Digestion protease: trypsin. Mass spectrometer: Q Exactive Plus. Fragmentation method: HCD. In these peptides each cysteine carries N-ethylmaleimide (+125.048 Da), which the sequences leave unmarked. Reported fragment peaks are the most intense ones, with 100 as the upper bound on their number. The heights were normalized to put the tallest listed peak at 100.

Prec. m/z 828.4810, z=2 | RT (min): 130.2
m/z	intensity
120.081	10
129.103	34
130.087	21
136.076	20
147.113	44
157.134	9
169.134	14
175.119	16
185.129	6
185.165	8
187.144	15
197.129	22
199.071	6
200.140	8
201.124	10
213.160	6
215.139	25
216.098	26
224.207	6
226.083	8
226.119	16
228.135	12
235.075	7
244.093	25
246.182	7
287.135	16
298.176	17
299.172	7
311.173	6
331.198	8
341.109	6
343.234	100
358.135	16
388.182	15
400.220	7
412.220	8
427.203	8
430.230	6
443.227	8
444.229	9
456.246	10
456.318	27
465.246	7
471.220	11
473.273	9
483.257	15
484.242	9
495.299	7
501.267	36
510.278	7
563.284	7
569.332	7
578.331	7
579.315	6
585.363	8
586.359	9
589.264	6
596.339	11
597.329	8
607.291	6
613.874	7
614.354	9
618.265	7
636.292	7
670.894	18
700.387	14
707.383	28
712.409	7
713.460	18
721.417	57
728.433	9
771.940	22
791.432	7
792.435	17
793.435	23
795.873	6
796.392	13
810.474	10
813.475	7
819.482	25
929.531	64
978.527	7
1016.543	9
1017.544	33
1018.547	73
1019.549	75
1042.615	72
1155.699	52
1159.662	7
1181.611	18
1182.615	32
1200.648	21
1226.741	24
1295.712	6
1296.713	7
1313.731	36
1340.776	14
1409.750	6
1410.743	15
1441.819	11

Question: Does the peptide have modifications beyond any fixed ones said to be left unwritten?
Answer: No reportable modification.

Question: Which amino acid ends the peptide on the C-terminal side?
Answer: Lysine, symbol K.

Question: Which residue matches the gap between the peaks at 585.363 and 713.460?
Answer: The residue mass of lysine (K) is 128.095, which matches the gap of 128.097.

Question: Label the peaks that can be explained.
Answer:
y1 +K	147.113
y2 +V	246.182
y3 +P	343.234
y4 +L	456.318
y5 +E	585.363
y6 +K	713.460
y8 +TD	929.531
y9 +L	1042.615
y10 +L	1155.699
y11 +A	1226.741
y11^2+	613.874
y12 +N	1340.776
y12^2+	670.894
y13 +T	1441.819
y13^2+	721.417
y14^2+ +T	771.940
b2 +LT	215.139
b4 +TN	430.230
b5 +A	501.267
b6 +L	614.354
b11	1200.648
b12 +L	1313.731
y1-H2O	129.103
y1-NH3	130.087
y13-H2O^2+	712.409
b2-H2O	197.129
b3-H2O	298.176
b4-H2O	412.220
b5-H2O	483.257
b5-NH3	484.242
b6-H2O	596.339
b6-NH3	597.329
b8-H2O	810.474
b12-H2O	1295.712
b12-NH3	1296.713
a2	187.144
a5	473.273
a6	586.359
precursor-H2O^2+	819.482
internal AL-CO	157.134
internal AL	185.129
internal TN	216.098
internal TNA	287.135
internal NAL	299.172
internal TTNA	388.182
internal TNAL	400.220

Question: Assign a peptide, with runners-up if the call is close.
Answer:
#1 LTTNALLTDKELPVK: 0.99

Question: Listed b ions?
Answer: b2, b4, b5, b6, b11 and b12.

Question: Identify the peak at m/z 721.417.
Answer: Peak m/z 721.417 -> y13^2+: the last 13 residues (TNALLTDKELPVK), charge 2+.

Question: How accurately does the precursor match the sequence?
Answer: The calculated m/z comes out at 828.4825, for an error of -1.9 ppm.